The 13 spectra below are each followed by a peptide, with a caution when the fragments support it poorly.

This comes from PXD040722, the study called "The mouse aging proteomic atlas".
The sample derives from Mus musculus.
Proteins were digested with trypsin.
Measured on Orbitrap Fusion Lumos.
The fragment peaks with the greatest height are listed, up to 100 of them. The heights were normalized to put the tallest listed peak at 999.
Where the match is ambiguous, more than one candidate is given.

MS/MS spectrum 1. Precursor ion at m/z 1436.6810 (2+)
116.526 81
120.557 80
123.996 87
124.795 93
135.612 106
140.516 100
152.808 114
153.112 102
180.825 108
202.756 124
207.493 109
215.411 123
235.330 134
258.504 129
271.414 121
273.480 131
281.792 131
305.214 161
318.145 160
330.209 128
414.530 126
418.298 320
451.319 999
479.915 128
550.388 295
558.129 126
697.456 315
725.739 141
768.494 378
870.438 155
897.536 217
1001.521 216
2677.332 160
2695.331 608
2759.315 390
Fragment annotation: nothing assigned
Candidate: not identified

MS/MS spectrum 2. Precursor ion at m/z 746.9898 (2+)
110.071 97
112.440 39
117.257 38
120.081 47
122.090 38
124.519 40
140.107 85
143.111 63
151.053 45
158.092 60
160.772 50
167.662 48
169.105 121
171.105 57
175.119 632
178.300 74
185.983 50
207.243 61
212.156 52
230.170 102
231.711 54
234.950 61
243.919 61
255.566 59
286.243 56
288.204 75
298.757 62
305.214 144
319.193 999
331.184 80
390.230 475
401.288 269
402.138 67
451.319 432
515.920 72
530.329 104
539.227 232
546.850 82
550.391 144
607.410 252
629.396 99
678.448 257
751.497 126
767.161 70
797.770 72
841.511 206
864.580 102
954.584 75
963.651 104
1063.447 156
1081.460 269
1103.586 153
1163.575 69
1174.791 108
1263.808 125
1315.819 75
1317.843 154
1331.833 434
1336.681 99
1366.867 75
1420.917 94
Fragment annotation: nothing assigned
Candidate: not identified

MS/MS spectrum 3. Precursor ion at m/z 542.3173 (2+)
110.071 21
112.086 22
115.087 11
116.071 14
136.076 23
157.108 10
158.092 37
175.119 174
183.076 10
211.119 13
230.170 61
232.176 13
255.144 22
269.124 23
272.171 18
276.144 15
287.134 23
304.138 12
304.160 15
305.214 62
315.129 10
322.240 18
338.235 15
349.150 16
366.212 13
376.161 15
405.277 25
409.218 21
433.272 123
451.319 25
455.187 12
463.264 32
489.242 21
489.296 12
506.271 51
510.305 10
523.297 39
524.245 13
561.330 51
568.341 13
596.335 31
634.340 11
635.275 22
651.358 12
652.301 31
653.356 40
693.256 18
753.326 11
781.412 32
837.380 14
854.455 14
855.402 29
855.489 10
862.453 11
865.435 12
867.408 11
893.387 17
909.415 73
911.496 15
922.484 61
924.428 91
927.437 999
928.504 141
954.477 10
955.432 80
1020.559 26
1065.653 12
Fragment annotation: 112.086 (imm(R-NH3)), 157.108 (y1-H2O), 158.092 (y1-NH3), 175.119 (y1), 255.144 (y2-NH3), 272.171 (y2), 305.214 (tag ion), 405.277 (a1), 409.218 (y4-NH3), 433.272 (b1), 506.271 (y5-NH3), 523.297 (y5), 561.330 (b2), 651.358 (y6)
Candidate: (+304.21)-QQPPGPR
Reliability: low, 60%

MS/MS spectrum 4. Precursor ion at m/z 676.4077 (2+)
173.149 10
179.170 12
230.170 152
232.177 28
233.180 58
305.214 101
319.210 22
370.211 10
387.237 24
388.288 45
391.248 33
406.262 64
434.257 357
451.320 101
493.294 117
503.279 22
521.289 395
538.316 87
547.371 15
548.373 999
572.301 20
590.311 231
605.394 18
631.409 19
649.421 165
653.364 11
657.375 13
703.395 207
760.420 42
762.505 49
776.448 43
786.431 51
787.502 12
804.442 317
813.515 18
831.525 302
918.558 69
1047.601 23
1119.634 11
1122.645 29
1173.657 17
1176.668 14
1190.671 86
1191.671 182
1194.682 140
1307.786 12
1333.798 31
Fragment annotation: nothing assigned
Candidate: not identified

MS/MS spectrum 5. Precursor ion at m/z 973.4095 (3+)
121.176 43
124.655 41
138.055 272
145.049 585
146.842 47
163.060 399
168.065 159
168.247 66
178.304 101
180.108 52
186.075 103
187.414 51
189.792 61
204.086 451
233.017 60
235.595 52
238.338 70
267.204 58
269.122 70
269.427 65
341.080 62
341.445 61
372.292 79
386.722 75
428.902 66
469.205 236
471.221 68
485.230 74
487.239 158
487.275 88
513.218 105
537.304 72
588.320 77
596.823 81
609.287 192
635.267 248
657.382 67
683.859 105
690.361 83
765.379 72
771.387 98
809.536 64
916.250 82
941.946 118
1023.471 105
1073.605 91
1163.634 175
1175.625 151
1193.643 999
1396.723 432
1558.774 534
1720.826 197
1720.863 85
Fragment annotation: nothing assigned
Candidate: unknown

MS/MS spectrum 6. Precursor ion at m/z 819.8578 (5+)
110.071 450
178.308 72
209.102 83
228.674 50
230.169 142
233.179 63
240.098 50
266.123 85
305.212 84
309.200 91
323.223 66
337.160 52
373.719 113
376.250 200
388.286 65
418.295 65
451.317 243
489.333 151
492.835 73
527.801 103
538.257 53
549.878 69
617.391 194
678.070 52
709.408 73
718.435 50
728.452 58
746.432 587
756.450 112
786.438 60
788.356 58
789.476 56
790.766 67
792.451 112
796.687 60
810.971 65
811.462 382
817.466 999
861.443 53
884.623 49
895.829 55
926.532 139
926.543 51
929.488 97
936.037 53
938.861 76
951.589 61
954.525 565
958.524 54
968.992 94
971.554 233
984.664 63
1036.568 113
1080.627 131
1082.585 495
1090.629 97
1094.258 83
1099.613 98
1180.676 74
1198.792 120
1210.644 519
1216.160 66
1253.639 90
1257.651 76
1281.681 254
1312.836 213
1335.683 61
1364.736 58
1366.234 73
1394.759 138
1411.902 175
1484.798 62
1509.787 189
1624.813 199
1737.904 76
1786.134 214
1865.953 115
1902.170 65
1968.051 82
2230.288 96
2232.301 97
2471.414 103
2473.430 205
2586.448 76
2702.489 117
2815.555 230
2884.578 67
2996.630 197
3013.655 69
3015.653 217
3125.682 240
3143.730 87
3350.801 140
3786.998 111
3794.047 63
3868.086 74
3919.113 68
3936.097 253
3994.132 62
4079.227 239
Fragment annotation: nothing assigned
Candidate: no confident match

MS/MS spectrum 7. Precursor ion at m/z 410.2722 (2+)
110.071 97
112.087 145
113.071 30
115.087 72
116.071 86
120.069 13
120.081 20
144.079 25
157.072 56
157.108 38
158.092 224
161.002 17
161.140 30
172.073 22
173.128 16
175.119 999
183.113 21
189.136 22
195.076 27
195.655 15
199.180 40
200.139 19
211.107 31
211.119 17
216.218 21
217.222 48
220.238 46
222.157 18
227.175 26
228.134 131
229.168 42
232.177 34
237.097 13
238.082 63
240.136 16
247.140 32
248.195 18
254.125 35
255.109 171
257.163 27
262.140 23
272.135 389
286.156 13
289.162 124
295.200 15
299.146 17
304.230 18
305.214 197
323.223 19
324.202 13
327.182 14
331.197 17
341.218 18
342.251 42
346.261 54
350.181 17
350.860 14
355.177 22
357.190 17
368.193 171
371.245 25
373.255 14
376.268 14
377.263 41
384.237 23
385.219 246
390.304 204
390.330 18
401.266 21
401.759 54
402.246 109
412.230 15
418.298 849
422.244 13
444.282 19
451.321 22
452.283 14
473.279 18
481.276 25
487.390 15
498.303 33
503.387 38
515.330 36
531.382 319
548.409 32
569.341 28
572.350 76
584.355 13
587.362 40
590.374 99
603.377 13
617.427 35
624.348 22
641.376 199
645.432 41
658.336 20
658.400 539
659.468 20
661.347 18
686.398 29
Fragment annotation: nothing assigned
Candidate: unidentified

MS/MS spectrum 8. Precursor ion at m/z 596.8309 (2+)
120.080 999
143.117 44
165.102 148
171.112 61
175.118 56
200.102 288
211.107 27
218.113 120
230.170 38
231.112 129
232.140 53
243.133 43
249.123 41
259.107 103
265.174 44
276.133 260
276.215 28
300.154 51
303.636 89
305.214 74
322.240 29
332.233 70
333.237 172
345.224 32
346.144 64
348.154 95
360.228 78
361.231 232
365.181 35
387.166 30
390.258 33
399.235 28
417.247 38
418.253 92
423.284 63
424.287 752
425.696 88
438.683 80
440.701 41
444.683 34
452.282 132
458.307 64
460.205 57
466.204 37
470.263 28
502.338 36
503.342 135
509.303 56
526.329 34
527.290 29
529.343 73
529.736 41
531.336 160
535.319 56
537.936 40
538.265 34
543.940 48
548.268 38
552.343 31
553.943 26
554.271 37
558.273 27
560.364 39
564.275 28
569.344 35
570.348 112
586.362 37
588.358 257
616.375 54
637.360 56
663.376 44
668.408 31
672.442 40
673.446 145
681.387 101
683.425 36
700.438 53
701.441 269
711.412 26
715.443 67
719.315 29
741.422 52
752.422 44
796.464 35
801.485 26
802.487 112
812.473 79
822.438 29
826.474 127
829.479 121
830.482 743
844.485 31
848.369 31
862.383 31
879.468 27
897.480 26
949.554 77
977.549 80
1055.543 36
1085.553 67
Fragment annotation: nothing assigned
Candidate: unknown

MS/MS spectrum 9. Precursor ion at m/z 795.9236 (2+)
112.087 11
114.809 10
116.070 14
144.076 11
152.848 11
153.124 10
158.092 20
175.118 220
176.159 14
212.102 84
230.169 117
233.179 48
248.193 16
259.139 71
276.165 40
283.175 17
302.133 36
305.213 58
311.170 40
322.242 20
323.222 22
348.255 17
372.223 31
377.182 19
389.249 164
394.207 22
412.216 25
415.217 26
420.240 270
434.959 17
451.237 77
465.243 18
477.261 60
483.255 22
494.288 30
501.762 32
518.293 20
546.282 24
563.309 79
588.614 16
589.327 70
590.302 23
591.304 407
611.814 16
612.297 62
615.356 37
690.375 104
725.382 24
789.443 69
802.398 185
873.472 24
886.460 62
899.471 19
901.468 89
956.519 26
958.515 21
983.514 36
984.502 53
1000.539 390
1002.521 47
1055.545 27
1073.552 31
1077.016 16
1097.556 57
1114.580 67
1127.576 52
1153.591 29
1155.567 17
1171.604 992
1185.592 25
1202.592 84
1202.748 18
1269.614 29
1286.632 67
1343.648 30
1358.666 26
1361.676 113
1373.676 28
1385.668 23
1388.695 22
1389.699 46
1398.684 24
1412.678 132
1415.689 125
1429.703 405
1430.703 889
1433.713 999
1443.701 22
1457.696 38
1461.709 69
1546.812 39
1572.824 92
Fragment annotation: nothing assigned
Candidate: no reliable match

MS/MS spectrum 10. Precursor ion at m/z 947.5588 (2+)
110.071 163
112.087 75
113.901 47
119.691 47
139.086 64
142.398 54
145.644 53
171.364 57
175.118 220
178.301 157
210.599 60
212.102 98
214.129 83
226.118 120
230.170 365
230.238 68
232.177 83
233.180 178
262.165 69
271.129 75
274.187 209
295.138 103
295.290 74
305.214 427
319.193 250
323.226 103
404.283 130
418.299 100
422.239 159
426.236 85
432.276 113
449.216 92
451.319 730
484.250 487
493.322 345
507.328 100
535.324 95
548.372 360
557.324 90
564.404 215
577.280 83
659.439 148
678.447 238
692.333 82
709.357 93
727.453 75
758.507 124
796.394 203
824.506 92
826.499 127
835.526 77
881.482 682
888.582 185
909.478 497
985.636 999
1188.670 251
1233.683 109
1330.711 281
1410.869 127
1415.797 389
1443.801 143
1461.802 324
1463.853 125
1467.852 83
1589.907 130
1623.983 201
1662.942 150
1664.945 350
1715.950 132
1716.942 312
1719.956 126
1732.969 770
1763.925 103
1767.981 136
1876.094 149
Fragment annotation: nothing assigned
Candidate: no confident match

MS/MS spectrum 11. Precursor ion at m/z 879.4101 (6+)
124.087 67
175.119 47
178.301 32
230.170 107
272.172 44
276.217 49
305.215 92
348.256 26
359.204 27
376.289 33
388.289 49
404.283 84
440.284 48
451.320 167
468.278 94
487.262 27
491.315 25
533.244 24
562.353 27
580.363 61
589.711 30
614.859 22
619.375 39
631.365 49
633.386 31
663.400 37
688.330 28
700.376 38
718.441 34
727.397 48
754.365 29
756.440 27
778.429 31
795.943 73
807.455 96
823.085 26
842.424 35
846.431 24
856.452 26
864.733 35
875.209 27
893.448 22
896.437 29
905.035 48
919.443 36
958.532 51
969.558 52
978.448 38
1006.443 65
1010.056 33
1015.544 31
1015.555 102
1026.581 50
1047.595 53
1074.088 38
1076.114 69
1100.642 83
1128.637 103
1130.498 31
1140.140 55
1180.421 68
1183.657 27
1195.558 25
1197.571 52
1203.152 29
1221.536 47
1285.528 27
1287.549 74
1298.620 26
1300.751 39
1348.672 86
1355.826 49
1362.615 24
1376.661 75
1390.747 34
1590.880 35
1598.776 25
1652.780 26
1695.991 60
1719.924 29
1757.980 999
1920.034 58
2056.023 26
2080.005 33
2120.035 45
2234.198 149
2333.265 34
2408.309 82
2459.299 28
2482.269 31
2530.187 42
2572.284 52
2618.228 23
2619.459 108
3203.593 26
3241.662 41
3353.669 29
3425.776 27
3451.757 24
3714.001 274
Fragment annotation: nothing assigned
Candidate: no reliable match

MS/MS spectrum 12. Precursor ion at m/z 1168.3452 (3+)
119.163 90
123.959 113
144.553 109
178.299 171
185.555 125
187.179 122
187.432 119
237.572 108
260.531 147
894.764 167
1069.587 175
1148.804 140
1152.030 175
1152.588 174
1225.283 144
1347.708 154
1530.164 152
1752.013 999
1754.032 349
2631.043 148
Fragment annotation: nothing assigned
Candidate: not identified

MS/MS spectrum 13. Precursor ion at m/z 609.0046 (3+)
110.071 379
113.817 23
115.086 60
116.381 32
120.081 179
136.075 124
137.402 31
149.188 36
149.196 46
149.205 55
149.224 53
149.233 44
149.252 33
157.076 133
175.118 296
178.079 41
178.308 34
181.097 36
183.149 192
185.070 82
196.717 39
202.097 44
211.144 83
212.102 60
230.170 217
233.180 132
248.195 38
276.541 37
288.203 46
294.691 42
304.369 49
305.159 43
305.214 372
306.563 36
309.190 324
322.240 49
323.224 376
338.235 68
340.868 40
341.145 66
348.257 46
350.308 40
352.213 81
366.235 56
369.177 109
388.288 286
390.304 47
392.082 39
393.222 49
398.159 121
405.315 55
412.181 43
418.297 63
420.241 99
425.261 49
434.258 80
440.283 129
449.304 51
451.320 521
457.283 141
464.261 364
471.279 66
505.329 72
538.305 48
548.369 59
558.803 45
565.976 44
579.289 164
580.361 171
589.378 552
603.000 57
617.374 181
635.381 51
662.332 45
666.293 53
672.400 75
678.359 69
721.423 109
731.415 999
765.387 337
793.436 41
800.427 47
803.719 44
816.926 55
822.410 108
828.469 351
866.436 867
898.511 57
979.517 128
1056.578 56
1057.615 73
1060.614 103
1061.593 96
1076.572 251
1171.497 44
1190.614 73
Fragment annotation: nothing assigned
Candidate: no peptide assigned